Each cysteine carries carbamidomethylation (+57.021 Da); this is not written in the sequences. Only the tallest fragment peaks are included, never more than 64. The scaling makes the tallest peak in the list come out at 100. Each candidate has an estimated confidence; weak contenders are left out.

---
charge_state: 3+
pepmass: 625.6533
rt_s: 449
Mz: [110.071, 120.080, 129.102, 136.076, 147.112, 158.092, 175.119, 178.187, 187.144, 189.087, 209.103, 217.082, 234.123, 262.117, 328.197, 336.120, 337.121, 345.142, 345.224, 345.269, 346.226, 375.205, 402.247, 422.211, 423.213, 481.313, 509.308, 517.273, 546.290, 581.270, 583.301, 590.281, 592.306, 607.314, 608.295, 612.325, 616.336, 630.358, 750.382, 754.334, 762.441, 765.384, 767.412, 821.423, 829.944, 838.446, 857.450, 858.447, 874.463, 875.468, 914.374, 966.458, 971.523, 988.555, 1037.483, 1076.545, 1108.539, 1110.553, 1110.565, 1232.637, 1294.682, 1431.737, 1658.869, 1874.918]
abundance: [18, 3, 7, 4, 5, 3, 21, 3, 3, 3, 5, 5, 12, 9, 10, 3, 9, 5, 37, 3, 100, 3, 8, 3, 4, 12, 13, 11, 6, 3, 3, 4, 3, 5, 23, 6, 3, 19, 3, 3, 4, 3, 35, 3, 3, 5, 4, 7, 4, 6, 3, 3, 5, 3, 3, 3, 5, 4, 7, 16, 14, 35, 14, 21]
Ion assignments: 175.119 is y1, 402.247 is y3, 517.273 is y4, 630.358 is y5, 767.412 is y6, 838.446 is y7, 1110.565 is y10, 612.325 is y11++, 1294.682 is y12, 1431.737 is y13, 1658.869 is y16, 829.944 is y16++, 217.082 is b2, 345.142 is b4, 581.270 is b6, 765.384 is b8, 966.458 is b10, 1037.483 is b11, 1108.539 is b12, 158.092 is y1-NH3, 750.382 is y6-NH3, 375.205 is y6-H2O++, 821.423 is y7-NH3, 189.087 is a2, 110.071 is Imm-H
Candidates, best first:
1. TDAGVHALSNAAHLDVQR 99%
Theoretical neutral mass: 1873.9395 Da
Mass error: -0.7 ppm
Intensity explained: 39%
Bond coverage: 13 of 17
Precursor neutral mass: 1873.938 Da
Order taken from the database: T1-D2, A3-G4, S9-N10, V16-Q17

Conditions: Conditions of this sample: material: cells. Proteins were proteolysed with trypsin. The measurements were made on Orbitrap Fusion Lumos.